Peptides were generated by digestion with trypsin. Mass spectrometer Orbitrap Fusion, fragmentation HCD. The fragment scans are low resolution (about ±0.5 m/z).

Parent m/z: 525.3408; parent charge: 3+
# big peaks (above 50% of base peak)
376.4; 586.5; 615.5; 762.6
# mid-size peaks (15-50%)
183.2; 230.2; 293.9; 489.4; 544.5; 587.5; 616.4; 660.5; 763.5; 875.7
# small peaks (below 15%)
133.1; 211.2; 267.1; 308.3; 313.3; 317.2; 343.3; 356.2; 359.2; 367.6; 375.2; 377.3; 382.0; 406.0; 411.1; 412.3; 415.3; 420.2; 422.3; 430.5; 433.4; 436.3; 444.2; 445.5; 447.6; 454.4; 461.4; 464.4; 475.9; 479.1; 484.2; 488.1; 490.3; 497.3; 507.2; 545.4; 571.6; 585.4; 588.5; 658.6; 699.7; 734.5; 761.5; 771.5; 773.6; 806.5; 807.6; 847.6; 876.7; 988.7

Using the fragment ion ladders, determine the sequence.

The precursor is at m/z 525.3408, its charge is 3+, and its neutral mass is 1573.001 Da.

With water plus a proton (19.018) as the starting point, the y ladder from the C-terminus reads:
y1 376.4: +357.4 = K(+229.16)
y2 489.4: +113.0 = L/I
y3 586.5: +97.1 = P
y4 699.7: +113.2 = L/I
From the final y ion to the full peptide (MH+): 874.3 = an unresolved gap

b fragments, read from the N-terminus, starting with one proton (1.007):
b1 317.2: +316.2 = S with the terminal +229.16
b2 430.5: +113.3 = L/I
b3 544.5: +114.0 = N
b4 615.5: +71.0 = A
b5 762.6: +147.1 = F
b6 875.7: +113.1 = L/I
b7 988.7: +113.0 = L/I
The whole peptide (MH+ - H2O) lies 567.3 above the last b ion, matching an unresolved gap

Matched to (+229.16)-SLNAFLLPIK(+229.16), 1573.001 Da calc. The masses do not tell L from I, so that choice is not read from the ladders.

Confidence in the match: 99%
Explained peaks:
y(1) +K(+229.16)	376.4
y(2) +I	489.4
y(3) +P	586.5
y(3)(2+)	293.9
y(4) +L	699.7
b(1) +(+229.16)-S	317.2
b(2) +L	430.5
b(3) +N	544.5
b(4) +A	615.5
b(5) +F	762.6
b(5)(2+)	382.0
b(6) +L	875.7
b(7) +L	988.7
a(5)	734.5
y(1)+i	377.3
y(2)+i	490.3
b(3)+i	545.4
y(3)+i	587.5
b(4)+i	616.4
b(5)+i	763.5
b(6)+i	876.7